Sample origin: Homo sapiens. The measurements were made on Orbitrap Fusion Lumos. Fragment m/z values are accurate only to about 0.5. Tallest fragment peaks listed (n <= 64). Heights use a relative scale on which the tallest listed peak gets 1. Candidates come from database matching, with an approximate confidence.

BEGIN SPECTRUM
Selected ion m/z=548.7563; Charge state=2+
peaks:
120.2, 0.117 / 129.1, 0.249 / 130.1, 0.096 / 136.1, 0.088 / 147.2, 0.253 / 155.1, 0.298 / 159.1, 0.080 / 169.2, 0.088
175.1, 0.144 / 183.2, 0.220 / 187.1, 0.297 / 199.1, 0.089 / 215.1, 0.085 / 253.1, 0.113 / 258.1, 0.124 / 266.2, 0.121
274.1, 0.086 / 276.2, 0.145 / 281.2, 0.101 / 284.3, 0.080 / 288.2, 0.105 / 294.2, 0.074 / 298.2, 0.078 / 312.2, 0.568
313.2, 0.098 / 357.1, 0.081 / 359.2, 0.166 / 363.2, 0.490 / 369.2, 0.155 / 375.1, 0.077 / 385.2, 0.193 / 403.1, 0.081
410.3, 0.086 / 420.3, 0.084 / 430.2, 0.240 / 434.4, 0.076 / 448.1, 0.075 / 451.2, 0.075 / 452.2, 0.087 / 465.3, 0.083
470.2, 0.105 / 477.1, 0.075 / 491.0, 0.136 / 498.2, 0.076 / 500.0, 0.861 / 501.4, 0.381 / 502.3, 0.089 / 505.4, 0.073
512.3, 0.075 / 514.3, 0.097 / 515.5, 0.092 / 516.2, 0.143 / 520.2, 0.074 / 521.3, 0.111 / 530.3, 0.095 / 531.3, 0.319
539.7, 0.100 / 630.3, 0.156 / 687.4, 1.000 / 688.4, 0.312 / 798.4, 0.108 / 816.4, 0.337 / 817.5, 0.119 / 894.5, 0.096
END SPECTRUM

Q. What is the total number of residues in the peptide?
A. Residues: 10.

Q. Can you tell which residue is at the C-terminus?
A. Residue: arginine (R).

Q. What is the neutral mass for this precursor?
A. 1095.498 Da, which is the difference m/z − 1.00728 multiplied by 2.

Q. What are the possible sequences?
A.
1. S(+79.97)LEGEAAALR (very high)

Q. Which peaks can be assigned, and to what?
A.
175.1,y1+ +R
288.2,y2+ +L
359.2,y3+ +A
430.2,y4+ +A
501.4,y5+ +A
630.3,y6+ +E
687.4,y7+ +G
816.4,y8+ +E
465.3,y9++ +L
281.2,b2+ +S(+79.97)L
798.4,y8-H2O+
183.2,b2-H3PO4+
312.2,b3-H3PO4+
369.2,b4-H3PO4+
498.2,b5-H3PO4+
253.1,a2+
500.0,parent-H3PO4++
539.7,parent-H2O++
502.3,y5+ isotope
688.4,y7+ isotope
817.5,y8+ isotope

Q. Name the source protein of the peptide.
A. Neurofilament heavy polypeptide (NEFH, P12036), residues 124 to 133.

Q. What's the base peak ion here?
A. m/z 687.4 = y7+; the last 7 residues (GEAAALR), charge 1+.

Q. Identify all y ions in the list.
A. y1, y2, y3, y4, y5, y6, y7, y8 and y9.